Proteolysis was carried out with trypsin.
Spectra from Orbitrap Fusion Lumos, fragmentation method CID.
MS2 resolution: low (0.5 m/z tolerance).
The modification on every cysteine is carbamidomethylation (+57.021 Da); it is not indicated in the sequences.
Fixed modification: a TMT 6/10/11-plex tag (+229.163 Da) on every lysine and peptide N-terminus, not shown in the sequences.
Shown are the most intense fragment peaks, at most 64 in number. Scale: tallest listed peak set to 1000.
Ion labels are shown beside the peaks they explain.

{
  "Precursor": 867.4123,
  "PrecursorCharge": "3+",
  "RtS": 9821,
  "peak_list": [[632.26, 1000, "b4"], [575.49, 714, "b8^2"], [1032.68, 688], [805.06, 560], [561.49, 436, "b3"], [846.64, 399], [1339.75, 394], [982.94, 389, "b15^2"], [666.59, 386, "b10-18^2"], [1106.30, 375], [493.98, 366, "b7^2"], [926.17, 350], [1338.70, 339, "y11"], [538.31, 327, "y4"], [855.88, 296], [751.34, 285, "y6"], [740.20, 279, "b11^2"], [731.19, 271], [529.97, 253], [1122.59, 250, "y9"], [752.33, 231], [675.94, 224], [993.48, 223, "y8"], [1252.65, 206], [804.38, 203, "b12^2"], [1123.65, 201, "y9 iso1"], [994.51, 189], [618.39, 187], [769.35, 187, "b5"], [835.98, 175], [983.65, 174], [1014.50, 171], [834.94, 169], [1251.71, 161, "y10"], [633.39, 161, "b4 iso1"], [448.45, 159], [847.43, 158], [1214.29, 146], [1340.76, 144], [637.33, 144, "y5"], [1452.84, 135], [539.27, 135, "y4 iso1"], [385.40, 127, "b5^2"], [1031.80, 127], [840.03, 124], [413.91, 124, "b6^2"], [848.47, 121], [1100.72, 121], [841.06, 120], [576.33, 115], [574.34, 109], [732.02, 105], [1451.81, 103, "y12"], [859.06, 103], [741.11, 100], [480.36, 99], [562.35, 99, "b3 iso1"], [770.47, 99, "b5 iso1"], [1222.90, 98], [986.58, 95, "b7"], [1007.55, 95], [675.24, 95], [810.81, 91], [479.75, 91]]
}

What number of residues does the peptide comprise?
Residue count: 20.

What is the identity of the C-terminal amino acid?
R (arginine).

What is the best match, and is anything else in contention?
1. TVMAHGCYLSEEELNVFSER (very high)